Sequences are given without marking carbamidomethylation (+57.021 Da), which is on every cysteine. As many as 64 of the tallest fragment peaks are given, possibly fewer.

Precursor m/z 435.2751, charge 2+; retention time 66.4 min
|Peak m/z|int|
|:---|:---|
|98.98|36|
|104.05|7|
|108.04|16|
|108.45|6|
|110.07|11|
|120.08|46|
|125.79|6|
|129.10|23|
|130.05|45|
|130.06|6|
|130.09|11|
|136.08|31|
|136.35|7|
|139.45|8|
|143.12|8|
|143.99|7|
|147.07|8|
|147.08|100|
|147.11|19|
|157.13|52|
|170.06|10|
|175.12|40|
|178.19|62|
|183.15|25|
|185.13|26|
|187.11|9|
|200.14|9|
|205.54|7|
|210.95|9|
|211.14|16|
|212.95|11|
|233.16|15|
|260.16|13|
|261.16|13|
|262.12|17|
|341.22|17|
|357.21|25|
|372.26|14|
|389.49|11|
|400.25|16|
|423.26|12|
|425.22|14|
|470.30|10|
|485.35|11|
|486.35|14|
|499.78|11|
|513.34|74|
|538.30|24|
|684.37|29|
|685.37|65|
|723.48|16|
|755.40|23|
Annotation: y1 +Q = 147.08, y2 +L = 260.16, y3 +P = 357.21, y4 +L = 470.30, b2 +KA = 200.14, b4 +SL = 400.25, b5 +L = 513.34, b7 +PL = 723.48, y1-NH3 = 130.05, a4 = 372.26, a5 = 485.35
Interpretation: KASLLPLQ [secure]
PTMs: none; Monoisotopic mass: 868.5382 Da; Precursor mass error: -2.9 ppm; Explained intensity: 30%; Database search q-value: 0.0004; Protein's organism: Homo sapiens; Order taken from the database: K1-A2, S3-L4

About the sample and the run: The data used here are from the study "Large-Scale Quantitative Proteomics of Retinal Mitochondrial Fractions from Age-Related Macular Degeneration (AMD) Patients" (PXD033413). Species sampled: Homo sapiens. Sample conditions: material: retinal pigment epithelium, organelle-enriched fraction; clinical group: early AMD (Minnesota Grading System stage 2). Digestion: trypsin. Analysis was carried out on Orbitrap Fusion Lumos.